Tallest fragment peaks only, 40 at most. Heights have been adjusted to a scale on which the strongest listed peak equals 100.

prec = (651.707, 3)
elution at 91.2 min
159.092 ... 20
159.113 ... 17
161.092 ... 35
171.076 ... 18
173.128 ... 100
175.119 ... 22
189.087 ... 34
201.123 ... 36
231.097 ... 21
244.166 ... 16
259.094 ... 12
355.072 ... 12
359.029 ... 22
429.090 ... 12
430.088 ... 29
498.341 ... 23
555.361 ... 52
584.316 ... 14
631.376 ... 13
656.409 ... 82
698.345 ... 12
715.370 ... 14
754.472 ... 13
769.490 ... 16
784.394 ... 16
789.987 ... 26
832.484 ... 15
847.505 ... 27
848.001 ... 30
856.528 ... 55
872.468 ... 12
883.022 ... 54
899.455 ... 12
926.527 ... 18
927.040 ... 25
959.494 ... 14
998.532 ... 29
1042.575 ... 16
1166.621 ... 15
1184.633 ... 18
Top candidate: TSADALRPSVVSITGPLIR
Probability: 99%
Calculated monoisotopic mass: 1952.1055 Da | Backbone bonds with an ion: 14 of 18 | Precursor neutral mass: 1952.099 Da | Specificity: one end was not made by the enzyme
Peak identities: 161.092 -> a2+; 171.076 -> b2-H2O+; 173.128 -> int(SI-CO); 175.119 -> y1+; 189.087 -> b2+; 201.123 -> int(SI); 498.341 -> y4+; 555.361 -> y5+; 656.409 -> y6+; 698.345 -> b7-NH3+; 715.370 -> b7+; 754.472 -> y14++; 769.490 -> y7+; 789.987 -> y15++; 847.505 -> y16++; 848.001 -> y16++ iso1; 856.528 -> y8+; 883.022 -> y17++; 899.455 -> b9+; 926.527 -> y18++; 998.532 -> b10+; 1166.621 -> b12-H2O+; 1184.633 -> b12+

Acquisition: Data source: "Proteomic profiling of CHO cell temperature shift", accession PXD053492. Origin (species): Cricetulus griseus. Recorded for this sample: strain: CHO-K1 (monoclonal antibody producing); material: cells; medium: SFM-II; treatment: 37 °C (no shift). Enzyme used for proteolysis: trypsin. Peptides were fragmented with HCD and the spectra were recorded on Orbitrap Eclipse.